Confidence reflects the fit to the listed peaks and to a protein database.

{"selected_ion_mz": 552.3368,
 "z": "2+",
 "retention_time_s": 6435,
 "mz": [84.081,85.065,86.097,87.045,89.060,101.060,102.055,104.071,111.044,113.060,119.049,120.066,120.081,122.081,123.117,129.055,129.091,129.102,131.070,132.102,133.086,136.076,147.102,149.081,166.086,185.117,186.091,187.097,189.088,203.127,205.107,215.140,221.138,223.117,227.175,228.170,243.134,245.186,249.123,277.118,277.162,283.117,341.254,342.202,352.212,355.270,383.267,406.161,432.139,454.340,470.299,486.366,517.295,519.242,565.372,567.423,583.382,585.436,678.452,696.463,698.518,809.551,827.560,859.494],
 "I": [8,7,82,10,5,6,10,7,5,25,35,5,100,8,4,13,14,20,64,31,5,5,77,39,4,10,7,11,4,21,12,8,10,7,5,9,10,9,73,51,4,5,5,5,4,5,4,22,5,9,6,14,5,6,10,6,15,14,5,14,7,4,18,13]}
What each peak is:
m/z 132.102: y1 +L
m/z 245.186: y2 +L
m/z 486.366: y4 +KL
m/z 585.436: y5 +V
m/z 698.518: y6 +I
m/z 827.560: y7 +E
m/z 277.118: b2 +FE
m/z 406.161: b3 +E
m/z 519.242: b4 +I
m/z 859.494: b7 +VKL
m/z 227.175: y2-H2O
m/z 809.551: y7-H2O
m/z 249.123: a2
m/z 215.140: int EI-CO
m/z 228.170: int VK
m/z 243.134: int EI
m/z 341.254: int IVK
m/z 342.202: int EIV
m/z 355.270: int KLL
m/z 454.340: int IVKL
m/z 470.299: int EIVK
m/z 84.081: imm K-NH3
m/z 86.097: imm L/I
m/z 102.055: imm E
m/z 120.081: imm F
Potential peptides:
1. FEEIVKLLL, firm
Modified residues: none
Calculated monoisotopic mass: 1102.6638 Da
Matched intensity: 50%
Cleavages seen: 6 of 8
Protein: Protein phosphatase 1 regulatory inhibitor subunit 16B (PPP1R16B, Q96T49)
Observed mass: 1102.659 Da

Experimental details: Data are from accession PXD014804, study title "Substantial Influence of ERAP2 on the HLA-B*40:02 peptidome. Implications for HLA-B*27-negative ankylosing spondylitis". The sample is from Homo sapiens. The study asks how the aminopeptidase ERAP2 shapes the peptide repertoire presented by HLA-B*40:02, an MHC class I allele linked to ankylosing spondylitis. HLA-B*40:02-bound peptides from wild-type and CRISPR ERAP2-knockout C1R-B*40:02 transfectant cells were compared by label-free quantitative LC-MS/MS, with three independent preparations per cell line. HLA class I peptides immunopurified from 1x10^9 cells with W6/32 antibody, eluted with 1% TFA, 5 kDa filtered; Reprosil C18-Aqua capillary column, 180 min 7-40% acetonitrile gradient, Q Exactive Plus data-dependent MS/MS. Conditions of this sample: strain: HMy2.C1R transfected with HLA-B*40:02; material: B lymphoblastoid cells; extract: HLA class I-bound peptides (W6/32 immunoaffinity, acid elution). No protease was used to prepare these peptides. Fragmentation | HCD.